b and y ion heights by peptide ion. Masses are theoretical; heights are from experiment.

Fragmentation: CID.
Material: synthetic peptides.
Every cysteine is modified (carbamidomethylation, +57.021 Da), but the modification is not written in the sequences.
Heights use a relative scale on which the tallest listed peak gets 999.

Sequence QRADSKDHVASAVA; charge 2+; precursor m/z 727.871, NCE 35
471.231   131 [b4+], 517.298   12 [y6+], 519.260   59 [b9++], 554.778   48 [b10++], 598.294   309 [b11++], 633.813   333 [b12++],
654.357   166 [y7+], 663.842   59 [y13++], 683.347   999 [b13++], 686.358   48 [b6+], 801.385   131 [b7+], 897.479   12 [y9+],
938.444   36 [b8+], 984.511   107 [y10+], 1037.512   95 [b9+], 1170.575   36 [y12+]

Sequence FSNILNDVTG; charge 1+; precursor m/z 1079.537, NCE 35
462.235   30 [b4+], 575.319   80 [b5+], 618.309   70 [y6+], 689.362   80 [b6+], 731.393   20 [y7+], 804.389   220 [b7+],
845.436   30 [y8+], 903.457   999 [b8+], 1004.505   460 [b9+]

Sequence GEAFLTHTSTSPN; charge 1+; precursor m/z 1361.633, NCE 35
743.332   153 [y7+], 756.367   194 [b7+], 844.380   92 [y8+], 857.415   428 [b8+], 944.447   214 [b9+], 957.464   41 [y9+],
1045.495   316 [b10+], 1104.532   112 [y10+], 1132.527   999 [b11+], 1175.569   194 [y11+], 1229.580   71 [b12+]

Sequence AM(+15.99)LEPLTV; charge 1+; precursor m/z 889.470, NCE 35
332.218   30 [y3+], 429.271   999 [y4+], 461.206   190 [b4+], 558.313   60 [y5+], 671.397   699 [y6+], 772.391   859 [b7+]

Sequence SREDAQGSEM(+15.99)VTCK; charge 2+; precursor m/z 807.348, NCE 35
307.143   375 [y2+], 408.191   624 [y3+], 488.210   999 [b4+], 507.260   125 [y4+], 559.247   125 [b5+], 621.260   500 [y11++],
654.295   250 [y5+], 687.306   624 [b6+], 734.296   250 [b13++], 744.327   250 [b7+], 783.338   125 [y6+], 927.391   375 [y8+],
960.402   624 [b9+], 1107.437   375 [b10+], 1126.487   749 [y10+], 1206.505   500 [b11+], 1307.553   500 [b12+], 1467.584   125 [b13+]

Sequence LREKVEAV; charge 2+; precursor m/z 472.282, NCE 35
189.123   144 [y2+], 264.169   33 [b4++], 270.192   100 [b2+], 313.703   111 [b5++], 318.166   33 [y3+], 378.224   278 [b6++],
399.235   133 [b3+], 413.743   999 [b7++], 415.740   144 [y7++], 417.234   44 [y4+], 527.330   211 [b4+], 545.329   33 [y5+],
626.398   333 [b5+], 674.372   55 [y6+], 755.441   422 [b6+], 826.478   55 [b7+]

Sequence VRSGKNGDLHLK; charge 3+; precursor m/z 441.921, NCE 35
130.602   24 [y2++], 147.113   49 [y1+], 256.177   24 [b2+], 260.197   73 [y2+], 264.666   24 [b5++], 313.187   73 [y5++],
321.688   73 [b6++], 341.698   49 [y6++], 350.198   24 [b7++], 398.719   219 [y7++], 400.230   97 [b4+], 407.712   171 [b8++],
510.340   122 [y4+], 528.325   219 [b5+], 532.783   609 [b10++], 534.793   49 [y10++], 589.325   999 [b11++], 612.844   49 [y11++],
625.367   24 [y5+], 682.388   97 [y6+], 796.431   24 [y7+]

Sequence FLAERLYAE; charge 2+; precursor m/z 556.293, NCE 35
219.098   250 [y2+], 261.160   280 [b2+], 332.197   50 [b3+], 382.161   120 [y3+], 426.217   70 [y7++], 447.248   50 [b7++],
461.239   30 [b4+], 482.766   180 [b8++], 495.245   30 [y4+], 617.341   60 [b5+], 651.346   80 [y5+], 730.425   180 [b6+],
780.389   140 [y6+], 851.426   999 [y7+], 893.488   519 [b7+], 964.525   360 [b8+]

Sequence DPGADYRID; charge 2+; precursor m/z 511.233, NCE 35
213.087   160 [b2+], 247.129   60 [y2+], 270.108   280 [b3+], 341.146   470 [b4+], 376.682   10 [y6++], 388.172   120 [b7++],
403.230   150 [y3+], 405.193   100 [y7++], 444.714   320 [b8++], 453.719   609 [y8++], 456.173   270 [b5+], 566.293   500 [y4+],
619.236   90 [b6+], 681.320   999 [y5+], 752.357   230 [y6+], 775.337   140 [b7+], 809.379   430 [y7+], 888.421   50 [b8+]

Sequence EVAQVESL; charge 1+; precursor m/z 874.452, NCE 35
300.155   40 [b3+], 348.177   40 [y3+], 428.214   350 [b4+], 447.245   70 [y4+], 527.282   709 [b5+], 575.304   220 [y5+],
646.341   340 [y6+], 656.325   999 [b6+], 743.357   839 [b7+], 745.409   40 [y7+]

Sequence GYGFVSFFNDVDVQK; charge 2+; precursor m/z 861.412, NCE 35
275.171   60 [y2+], 278.114   30 [b3+], 374.240   90 [y3+], 425.182   80 [b4+], 489.267   290 [y4+], 524.250   170 [b5+],
556.275   10 [y9++], 588.335   100 [y5+], 599.791   30 [y10++], 611.282   90 [b6+], 649.325   40 [y11++], 703.362   140 [y6+],
722.859   60 [y12++], 751.370   70 [y13++], 758.351   120 [b7+], 817.405   390 [y7+], 832.901   110 [y14++], 905.419   70 [b8+],
964.473   529 [y8+], 1019.462   40 [b9+], 1111.542   320 [y9+], 1134.489   80 [b10+], 1198.574   999 [y10+], 1233.557   170 [b11+],
1297.642   310 [y11+], 1348.584   120 [b12+], 1447.653   180 [b13+], 1501.732   20 [y13+], 1575.711   100 [b14+]

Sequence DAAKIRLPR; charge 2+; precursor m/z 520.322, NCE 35
175.119   30 [y1+], 187.071   20 [b2+], 258.108   10 [b3+], 272.172   30 [y2+], 328.198   10 [b6++], 384.740   10 [b7++],
385.256   60 [y3+], 386.203   20 [b4+], 391.772   20 [y6++], 427.290   50 [y7++], 433.266   30 [b8++], 462.809   999 [y8++],
499.287   100 [b5+], 541.357   20 [y4+], 654.441   20 [y5+], 655.389   50 [b6+], 768.473   40 [b7+], 865.525   20 [b8+]